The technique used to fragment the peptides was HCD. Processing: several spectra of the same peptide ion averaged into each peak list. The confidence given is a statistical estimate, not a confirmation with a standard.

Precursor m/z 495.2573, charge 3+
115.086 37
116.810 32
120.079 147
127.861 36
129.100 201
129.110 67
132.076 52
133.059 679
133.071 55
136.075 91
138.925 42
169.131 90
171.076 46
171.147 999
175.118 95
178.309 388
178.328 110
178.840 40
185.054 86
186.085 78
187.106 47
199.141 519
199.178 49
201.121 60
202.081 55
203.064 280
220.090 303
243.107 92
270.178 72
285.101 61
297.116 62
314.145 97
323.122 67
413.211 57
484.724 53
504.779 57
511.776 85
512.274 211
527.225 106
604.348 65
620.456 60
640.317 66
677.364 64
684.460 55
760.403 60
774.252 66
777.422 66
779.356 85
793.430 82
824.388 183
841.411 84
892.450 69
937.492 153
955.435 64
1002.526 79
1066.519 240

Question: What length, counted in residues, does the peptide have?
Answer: Residue count: 13.

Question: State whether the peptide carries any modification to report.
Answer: Modified: yes (oxidation on M9).

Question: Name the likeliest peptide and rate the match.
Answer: VVANQIIHM[Oxidation]LESN [0.99]

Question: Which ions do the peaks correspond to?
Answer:
mz,ion
133.06,y1
220.09,y2
199.14,b2
270.18,b3
512.27,b5
202.08,y2-H2O
203.06,y2-NH3
955.44,y8-NH3
171.15,a2
186.09,internal AN
243.11,internal NQ
285.10,internal HM[Oxidation]
314.15,internal ANQ
413.21,internal VANQ
527.23,internal HM[Oxidation]LE

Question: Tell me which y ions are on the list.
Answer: y1 and y2.